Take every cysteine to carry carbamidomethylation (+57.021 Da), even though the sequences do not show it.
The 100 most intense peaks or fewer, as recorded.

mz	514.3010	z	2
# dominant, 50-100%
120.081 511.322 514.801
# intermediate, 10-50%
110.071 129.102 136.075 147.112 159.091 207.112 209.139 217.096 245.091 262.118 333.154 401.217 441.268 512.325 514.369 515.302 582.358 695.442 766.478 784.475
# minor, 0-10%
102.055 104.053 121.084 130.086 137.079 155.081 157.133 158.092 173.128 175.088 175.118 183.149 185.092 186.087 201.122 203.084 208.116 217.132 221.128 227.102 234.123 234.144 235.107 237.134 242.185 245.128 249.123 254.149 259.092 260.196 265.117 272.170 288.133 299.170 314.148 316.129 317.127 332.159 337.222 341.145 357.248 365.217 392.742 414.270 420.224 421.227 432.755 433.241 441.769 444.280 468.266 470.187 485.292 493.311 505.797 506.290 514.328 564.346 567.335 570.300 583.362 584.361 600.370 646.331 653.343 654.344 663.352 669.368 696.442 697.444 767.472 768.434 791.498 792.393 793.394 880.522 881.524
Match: FNAIAPGPIK
P(correct): 99%
Alternative assignments: nothing close
Modifications: none; Calculated monoisotopic mass: 1026.5862 Da; Matched intensity: 42%; Bonds covered: 9 of 9; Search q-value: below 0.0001; Observed mass: 1026.587 Da; Order taken from the database: none
Labelled peaks: 147.112 is y1 +K, 260.196 is y2 +I, 357.248 is y3 +P, 414.270 is y4 +G, 511.322 is y5 +P, 582.358 is y6 +A, 695.442 is y7 +I, 766.478 is y8 +A, 880.522 is y9 +N, 262.118 is b2 +FN, 333.154 is b3 +A, 129.102 is y1-18, 130.086 is y1-17, 242.185 is y2-18, 245.091 is b2-17, 316.129 is b3-17, 653.343 is b7-18, 234.123 is a2, 155.081 is internal PG, 158.092 is internal NA-28, 186.087 is internal NA, 299.170 is internal NAI, 365.217 is internal PGPI, 120.081 is Imm-F, 121.084 is Imm-F M+1, 512.325 is y5 M+1, 583.362 is y6 M+1, 654.344 is b7-18 M+1, 696.442 is y7 M+1, 881.524 is y9 M+1

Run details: Material from Actinia fragacea was analysed. The proteins were cleaved with trypsin. The experiment used Q Exactive HF as its mass spectrometer.